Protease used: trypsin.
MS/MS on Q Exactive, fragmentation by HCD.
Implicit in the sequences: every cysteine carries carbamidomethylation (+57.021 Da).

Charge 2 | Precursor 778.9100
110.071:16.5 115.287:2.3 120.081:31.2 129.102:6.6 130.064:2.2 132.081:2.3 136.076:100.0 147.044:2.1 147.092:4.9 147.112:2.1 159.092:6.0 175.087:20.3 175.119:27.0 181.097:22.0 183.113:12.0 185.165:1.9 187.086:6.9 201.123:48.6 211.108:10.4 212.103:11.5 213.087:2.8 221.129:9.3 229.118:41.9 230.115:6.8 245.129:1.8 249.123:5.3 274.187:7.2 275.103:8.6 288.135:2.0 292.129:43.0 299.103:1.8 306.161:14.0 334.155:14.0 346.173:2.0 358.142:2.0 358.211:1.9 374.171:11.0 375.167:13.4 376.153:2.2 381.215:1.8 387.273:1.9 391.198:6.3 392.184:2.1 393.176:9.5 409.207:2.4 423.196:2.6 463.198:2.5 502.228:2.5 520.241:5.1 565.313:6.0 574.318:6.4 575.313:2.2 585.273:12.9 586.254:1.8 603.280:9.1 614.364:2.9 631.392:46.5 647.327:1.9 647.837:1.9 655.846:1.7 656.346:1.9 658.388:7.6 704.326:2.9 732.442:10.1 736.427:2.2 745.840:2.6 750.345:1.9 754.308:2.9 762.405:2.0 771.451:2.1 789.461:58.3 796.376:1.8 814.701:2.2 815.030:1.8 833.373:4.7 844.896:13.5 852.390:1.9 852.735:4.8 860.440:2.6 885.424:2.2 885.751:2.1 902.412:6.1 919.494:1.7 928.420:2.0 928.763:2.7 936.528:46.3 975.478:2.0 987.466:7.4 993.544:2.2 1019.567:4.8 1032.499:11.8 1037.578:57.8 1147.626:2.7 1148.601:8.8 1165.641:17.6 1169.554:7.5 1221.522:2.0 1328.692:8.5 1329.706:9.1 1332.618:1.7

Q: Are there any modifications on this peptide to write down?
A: No modification to report.

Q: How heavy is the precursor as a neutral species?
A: Using (m/z − 1.00728) × 2, the mass is 1555.805 Da.

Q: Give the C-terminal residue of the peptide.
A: Arginine, written R.

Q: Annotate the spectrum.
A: {"y1": 175.119, "y2": 274.187, "y3": 387.273, "y5": 631.392, "y6": 732.442, "y7": 789.461, "y8": 936.528, "y9": 1037.578, "y10": 1165.641, "y11": 1328.692, "b2": 229.118, "b3": 392.184, "b4": 520.241, "y5-NH3": 614.364, "y6-NH3^2+": 358.211, "y7-H2O": 771.451, "y8-NH3": 919.494, "y9-H2O": 1019.567, "y10-H2O": 1147.626, "y10-NH3": 1148.601, "y10-H2O^2+": 574.318, "y11-H2O^2+": 655.846, "y11-NH3^2+": 656.346, "b2-H2O": 211.108, "b3-H2O": 374.171, "b4-H2O": 502.228, "b5-H2O": 603.280, "b6-H2O": 750.345, "a2": 201.123, "internal QT-H2O": 212.103, "internal TF-CO": 221.129, "internal QT": 230.115, "internal PF": 245.129, "internal TF": 249.123, "internal YQ": 292.129, "internal YQT-H2O": 375.167, "internal VYQ": 391.198, "internal YQT": 393.176, "immonium F": 120.081, "immonium Y": 136.076, "y11 isotope": 1329.706}

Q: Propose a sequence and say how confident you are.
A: {"EVYQTFGTPFLVR": 0.99}

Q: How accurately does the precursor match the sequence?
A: The deviation from the calculated m/z of 778.9090 is +1.3 ppm.

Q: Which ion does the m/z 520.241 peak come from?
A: Identity of m/z 520.241: b4 - the first 4 residues (EVYQ), charge 1+.

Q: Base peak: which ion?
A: The signal at m/z 136.076 corresponds to immonium Y, namely the immonium ion of tyrosine.